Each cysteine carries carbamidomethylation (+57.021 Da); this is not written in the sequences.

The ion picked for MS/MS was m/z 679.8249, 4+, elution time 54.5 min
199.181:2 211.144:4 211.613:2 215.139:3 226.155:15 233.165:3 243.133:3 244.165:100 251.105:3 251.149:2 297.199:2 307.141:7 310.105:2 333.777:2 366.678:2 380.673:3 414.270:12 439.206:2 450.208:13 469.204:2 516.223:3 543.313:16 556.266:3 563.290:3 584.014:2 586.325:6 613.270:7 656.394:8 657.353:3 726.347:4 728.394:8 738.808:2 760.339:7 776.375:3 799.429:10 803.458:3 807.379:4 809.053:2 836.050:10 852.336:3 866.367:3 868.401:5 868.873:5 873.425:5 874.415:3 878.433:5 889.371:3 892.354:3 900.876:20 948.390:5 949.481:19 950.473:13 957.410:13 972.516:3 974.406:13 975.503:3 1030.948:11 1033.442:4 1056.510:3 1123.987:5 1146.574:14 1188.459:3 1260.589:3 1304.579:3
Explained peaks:
244.165 y2+
543.313 y5+
226.155 y2-H2O+
1146.574 y11+
450.208 int. PAGSH
957.410 b18++
414.270 y4+
1030.948 b19++
836.050 y23+++
656.394 y6+
613.270 int. PAGSHY
873.425 b8+
868.401 y24+++
726.347 b7+
211.144 b2+
563.290 b6+
803.458 y7+
975.503 y9+
243.133 int. IE
215.139 int. IE-CO
Likeliest peptide: LPAGSHYFIEM(+15.99)GHNGNGDFIEGIPK (prob. 99%)
Elemental formula: C122H178N32O37S
Explained intensity: 55%
Bonds covered: 12 of 24
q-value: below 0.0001
Source protein: Extracellular serine-rich protein (SMACR_08770, A0A8S8ZLK9)
Protein positions: 300-324
Organism: Sordaria macrospora
Measured neutral mass: 2715.270 Da

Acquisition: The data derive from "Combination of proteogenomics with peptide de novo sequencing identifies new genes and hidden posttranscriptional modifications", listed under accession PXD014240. The sample is from Sordaria macrospora. Recorded for this sample: strain: R19027 (wild type); genotype: wild type; genome: PRJNA391581; material: mycelium; time: 7 days; medium: BMM liquid medium; method: trypsin digestion, pH 8. The sample was digested using trypsin.